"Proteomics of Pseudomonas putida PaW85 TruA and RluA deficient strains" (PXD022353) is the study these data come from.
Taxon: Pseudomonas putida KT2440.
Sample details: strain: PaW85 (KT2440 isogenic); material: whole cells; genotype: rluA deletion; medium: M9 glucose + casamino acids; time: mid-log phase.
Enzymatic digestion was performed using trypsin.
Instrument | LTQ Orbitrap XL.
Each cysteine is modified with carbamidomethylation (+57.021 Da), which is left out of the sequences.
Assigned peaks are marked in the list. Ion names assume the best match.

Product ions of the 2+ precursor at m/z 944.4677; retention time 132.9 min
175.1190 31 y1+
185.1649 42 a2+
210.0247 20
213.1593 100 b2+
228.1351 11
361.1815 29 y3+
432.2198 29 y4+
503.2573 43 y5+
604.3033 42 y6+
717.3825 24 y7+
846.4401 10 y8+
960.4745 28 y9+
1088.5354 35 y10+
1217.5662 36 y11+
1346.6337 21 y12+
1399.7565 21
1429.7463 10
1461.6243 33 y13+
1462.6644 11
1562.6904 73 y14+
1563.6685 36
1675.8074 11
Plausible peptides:
1. VLITDEEQNELTAAGER - 99%
Modifications: none; Calculated monoisotopic mass: 1886.9222 Da; Mass error: -0.7 ppm; Explained intensity: 83%; Bond coverage: 14 of 16; Protein: Outer membrane siderophore receptor (PP_4137, Q88FF9); Protein positions: 34-50; Species: Pseudomonas putida; Order not shown by the fragments: V1-L2, G15-E16